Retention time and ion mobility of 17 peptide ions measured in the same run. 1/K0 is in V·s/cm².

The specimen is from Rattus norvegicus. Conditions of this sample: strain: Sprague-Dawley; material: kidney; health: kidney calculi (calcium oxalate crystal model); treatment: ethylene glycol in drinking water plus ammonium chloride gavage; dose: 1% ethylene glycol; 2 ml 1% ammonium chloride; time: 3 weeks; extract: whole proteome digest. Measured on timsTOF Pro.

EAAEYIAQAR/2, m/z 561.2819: 19.5 min, 1/K0 0.877
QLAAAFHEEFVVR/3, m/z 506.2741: 50.1 min, 1/K0 0.886
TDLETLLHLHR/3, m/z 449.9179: 56.9 min, 1/K0 0.765
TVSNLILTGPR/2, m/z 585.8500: 46.2 min, 1/K0 0.929
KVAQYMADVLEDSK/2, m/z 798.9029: 43.7 min, 1/K0 1.084
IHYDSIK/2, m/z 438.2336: 11.5 min, 1/K0 0.856
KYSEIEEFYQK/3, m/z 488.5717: 33.4 min, 1/K0 0.771
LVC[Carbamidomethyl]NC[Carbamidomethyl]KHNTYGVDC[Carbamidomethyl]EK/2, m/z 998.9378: 9.0 min, 1/K0 1.195
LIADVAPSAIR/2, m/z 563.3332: 43.6 min, 1/K0 0.885
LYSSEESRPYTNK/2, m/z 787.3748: 10.7 min, 1/K0 1.087
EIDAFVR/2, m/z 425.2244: 32.7 min, 1/K0 0.806
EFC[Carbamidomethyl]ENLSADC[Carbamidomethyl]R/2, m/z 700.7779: 25.2 min, 1/K0 0.990
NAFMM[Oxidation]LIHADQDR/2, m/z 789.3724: 52.6 min, 1/K0 1.106
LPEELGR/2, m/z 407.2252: 20.4 min, 1/K0 0.809
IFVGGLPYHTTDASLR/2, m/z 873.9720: 52.5 min, 1/K0 1.162
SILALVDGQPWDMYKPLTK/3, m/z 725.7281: 79.4 min, 1/K0 0.972
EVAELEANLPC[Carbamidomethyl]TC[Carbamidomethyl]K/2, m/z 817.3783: 42.7 min, 1/K0 1.085